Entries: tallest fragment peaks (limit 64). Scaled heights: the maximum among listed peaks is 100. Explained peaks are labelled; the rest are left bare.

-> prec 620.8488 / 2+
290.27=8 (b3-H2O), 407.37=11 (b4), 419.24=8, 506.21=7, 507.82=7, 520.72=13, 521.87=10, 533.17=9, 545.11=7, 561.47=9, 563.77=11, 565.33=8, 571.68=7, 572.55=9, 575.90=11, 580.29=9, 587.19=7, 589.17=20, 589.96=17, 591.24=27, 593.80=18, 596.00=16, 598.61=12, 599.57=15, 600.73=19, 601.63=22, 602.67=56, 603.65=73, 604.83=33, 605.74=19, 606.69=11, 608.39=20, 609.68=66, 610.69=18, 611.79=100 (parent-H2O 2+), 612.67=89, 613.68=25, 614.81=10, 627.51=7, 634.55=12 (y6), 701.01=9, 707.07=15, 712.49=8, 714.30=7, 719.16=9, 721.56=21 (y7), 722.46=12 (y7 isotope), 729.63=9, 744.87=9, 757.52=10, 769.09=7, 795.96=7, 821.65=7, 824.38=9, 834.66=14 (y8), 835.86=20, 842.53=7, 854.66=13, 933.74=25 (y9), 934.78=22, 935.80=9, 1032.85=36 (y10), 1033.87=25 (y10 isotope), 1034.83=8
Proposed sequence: HAVVISSTDLAK (90%)
Molecular formula: C54H93N15O18
Precursor mass error: +0.6 ppm
Matched intensity: 23%

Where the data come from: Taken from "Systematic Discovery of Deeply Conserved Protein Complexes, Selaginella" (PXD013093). Source species: Selaginella moellendorffii. Experimental condition: run type: fraction series; material: green tissue; extract: native protein extract, size exclusion chromatography; fraction: SEC fraction 04. Digestion was done with trypsin. Instrument for these spectra: Orbitrap Fusion Lumos. Low-resolution MS/MS; allow 0.5 m/z on fragment masses.